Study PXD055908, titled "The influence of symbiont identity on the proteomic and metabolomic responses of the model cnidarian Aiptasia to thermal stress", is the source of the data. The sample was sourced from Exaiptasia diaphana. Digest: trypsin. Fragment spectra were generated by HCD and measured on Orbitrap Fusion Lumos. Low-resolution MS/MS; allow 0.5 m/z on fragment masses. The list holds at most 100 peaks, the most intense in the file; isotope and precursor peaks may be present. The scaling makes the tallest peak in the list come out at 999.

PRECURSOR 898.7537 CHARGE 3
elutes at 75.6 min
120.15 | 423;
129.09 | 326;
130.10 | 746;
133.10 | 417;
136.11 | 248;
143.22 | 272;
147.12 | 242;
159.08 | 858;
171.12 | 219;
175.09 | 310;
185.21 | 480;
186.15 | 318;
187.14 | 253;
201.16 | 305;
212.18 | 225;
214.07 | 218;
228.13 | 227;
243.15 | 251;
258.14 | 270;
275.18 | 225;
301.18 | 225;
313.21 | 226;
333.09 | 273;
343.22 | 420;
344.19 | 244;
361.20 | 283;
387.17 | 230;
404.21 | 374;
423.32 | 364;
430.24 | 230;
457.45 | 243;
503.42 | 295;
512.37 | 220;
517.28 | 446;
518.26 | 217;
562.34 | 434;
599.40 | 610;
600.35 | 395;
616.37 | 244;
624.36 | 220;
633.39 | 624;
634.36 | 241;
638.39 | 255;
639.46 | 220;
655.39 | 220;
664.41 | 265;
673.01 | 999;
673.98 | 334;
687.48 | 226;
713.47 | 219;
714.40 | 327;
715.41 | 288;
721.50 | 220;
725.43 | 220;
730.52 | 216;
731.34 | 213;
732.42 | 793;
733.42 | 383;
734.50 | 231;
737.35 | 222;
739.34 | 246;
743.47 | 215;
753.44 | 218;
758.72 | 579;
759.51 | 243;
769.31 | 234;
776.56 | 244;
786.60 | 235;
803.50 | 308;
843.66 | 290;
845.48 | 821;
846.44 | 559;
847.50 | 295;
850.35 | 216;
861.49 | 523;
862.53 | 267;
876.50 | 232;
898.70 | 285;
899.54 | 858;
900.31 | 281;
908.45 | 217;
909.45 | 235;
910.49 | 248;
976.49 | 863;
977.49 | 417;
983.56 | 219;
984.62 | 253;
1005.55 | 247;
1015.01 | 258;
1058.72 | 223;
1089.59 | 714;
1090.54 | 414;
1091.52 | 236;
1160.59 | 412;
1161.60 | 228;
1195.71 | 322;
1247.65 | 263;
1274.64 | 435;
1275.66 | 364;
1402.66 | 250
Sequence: (cam)-M(ox)QAITNIC(cam)STVQNALDEVASNGER
Posterior probability: 0.65
Also possible: none of these - 0.35
Identified fragments: y1 = 175.09, b2 = 333.09, y3 = 361.20, b3-NH3 = 387.17, b3 = 404.21, b4 = 517.28, y5 = 562.34, y6-NH3 = 616.37, y6 = 633.39, y6 isotope = 634.36, b6-H2O or y7-H2O = 714.40, y7 or b6 = 732.42, b14++ = 803.50, b7 or y16++ = 845.48, y8 = 861.49, y8 isotope = 862.53, b16-H2O++ = 908.45, y9 = 976.49, y9 isotope = 977.49, b8 = 1005.55, y10 = 1089.59, y10 isotope = 1090.54, y11 = 1160.59, y11 isotope = 1161.60, y12 = 1274.64, y12 isotope = 1275.66, y13 or b12-H2O = 1402.66